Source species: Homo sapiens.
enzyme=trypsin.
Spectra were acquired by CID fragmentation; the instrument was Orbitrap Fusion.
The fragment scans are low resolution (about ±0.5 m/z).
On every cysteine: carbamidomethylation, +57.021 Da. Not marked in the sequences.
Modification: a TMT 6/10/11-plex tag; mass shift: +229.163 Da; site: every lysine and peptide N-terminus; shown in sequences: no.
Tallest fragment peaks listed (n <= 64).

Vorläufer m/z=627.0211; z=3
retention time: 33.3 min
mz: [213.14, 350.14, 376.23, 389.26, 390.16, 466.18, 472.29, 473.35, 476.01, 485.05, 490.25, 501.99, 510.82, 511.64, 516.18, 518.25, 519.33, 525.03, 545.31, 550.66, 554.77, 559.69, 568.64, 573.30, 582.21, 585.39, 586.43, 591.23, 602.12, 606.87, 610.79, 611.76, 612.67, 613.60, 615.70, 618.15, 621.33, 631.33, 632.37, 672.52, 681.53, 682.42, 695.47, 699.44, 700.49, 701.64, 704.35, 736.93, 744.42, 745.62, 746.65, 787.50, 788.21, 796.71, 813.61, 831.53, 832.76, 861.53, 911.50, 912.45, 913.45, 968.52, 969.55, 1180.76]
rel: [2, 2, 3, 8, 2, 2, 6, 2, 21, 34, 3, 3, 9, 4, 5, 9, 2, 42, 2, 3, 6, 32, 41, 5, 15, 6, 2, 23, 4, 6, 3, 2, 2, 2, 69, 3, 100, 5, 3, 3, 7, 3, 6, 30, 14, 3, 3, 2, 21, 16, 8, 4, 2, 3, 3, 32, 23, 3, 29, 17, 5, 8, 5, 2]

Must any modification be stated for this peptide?
No.

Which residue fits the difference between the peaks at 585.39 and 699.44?
The gap amounts to 114.05; the matching residue is asparagine (N) at residue mass 114.04.

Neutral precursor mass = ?
It is 1878.041 Da, since (m/z − 1.00728) × 3 gives that value.

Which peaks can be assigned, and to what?
389.26 y3 +TLR, 518.25 y4 +E, 631.33 y5 +I, 744.42 y6 +I, 831.53 y7 +S, 968.52 y8 +H, 485.05 y8^2+, 1180.76 y10 +PD, 591.23 y10^2+, 704.35 y12^2+ +IN, 472.29 b2 +LE, 585.39 b3 +I, 699.44 b4 +N, 911.50 b6 +PD, 525.03 b7^2+ +H, 568.64 b8^2+ +S, 476.01 y8-H2O^2+, 559.69 b8-H2O^2+ or b8-NH3^2+, 582.21 y10-NH3^2+ or y10-H2O^2+, 621.33 p-H2O^3+, 390.16 y3 13C, 473.35 b2 13C, 519.33 y4 13C, 586.43 b3 13C, 700.49 b4 13C, 912.45 b6 13C, 969.55 y8 13C

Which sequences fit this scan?
LEINPDHSIIETLR
Estimated confidence: almost certain

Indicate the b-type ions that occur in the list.
b2, b3, b4, b6, b7 and b8.

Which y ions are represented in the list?
y3, y4, y5, y6, y7, y8, y10 and y12.

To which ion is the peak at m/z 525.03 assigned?
For m/z 525.03, the assignment is b7^2+: the first 7 residues (LEINPDH), charge 2+.

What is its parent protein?
Heat shock protein HSP 90-alpha (HSP90AA1, P07900), residues 634 to 647.